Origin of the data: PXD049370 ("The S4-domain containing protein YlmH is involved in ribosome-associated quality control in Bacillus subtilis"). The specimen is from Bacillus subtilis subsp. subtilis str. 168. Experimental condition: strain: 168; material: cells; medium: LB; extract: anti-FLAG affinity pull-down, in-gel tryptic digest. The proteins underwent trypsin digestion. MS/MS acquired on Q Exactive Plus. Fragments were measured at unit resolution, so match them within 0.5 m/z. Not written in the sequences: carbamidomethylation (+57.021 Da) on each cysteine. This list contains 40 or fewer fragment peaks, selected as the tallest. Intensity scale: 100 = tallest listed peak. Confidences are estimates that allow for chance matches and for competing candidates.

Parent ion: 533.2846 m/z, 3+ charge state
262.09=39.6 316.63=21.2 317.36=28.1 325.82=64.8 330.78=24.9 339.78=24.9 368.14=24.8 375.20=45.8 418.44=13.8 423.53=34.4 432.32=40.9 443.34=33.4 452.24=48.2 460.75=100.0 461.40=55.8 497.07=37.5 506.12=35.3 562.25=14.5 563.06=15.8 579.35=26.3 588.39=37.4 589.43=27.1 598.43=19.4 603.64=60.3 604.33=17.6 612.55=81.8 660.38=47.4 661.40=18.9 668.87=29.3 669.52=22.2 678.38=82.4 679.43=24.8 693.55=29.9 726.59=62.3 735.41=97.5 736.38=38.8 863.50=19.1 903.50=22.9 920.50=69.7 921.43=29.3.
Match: LVHQTVGQM(ox)NVIDK
P(correct): 99%
Next best: -
Modifications: oxidation on M9; Formula: C68H116N20O22S; Calculated monoisotopic mass: 1596.8294 Da; Precursor mass error: +1.6 ppm; Matched intensity: 59%; Cleavages seen: 8 of 13; Protein: Methyl-accepting chemotaxis protein McpA (mcpA, P39214); Residues: 444-457; Species: Bacillus subtilis; Order not shown by the fragments: L1-V2, H3-T5, G7-M9
Annotation:
ion	m/z
y2	262.09
b6^2+	339.78
b7^2+ or y6^2+	368.14
y3	375.20
y7^2+ or b8^2+	432.32
y8^2+	460.75
b9^2+	506.12
b5-17	562.25
b10^2+	563.06
b5	579.35
y5	588.39
b11^2+	612.55
b12^2+	668.87
b6	678.38
b6 iso1	679.43
y12^2+	693.55
b13^2+	726.59
y6 or b7	735.41
b8 or y7	863.50
y8	920.50
y8 iso1	921.43